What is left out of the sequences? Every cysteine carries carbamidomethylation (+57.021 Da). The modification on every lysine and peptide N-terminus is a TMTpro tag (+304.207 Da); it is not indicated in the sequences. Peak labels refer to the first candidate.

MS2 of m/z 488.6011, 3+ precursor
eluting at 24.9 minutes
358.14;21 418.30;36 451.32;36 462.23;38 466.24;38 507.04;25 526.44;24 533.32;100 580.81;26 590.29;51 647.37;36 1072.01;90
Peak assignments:
- 462.23: y4
- 590.29: y5 +Q
- 466.24: y8++ +NAR
- 418.30: b1 +L
- 533.32: b2 +D
- 647.37: b3 +N
Candidate sequences:
1) LDNARQSAER (secure, 99%)
PTMs: only the fixed ones
Molecular formula: C53[13C]7H103N19[15N]2O21
Theoretical neutral mass: 1462.7813 Da
Precursor error: +0.1 ppm
Share of listed intensity explained: 57%
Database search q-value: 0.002
From protein: Prelamin-A/C (LMNA, P02545)
Organism: Homo sapiens

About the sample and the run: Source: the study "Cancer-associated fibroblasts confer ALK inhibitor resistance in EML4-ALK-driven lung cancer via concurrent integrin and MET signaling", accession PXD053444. Organism: Homo sapiens. Experimental condition: run type: fraction series; extract: whole proteome (no phospho-enrichment); tmt channels: vehicle (DMSO) or ALK inhibitor (AL1), monoculture or coculture with fibroblasts, 4 replicates each; fraction: 08. The protein sample was treated with trypsin for digestion. Instrument used: Q Exactive.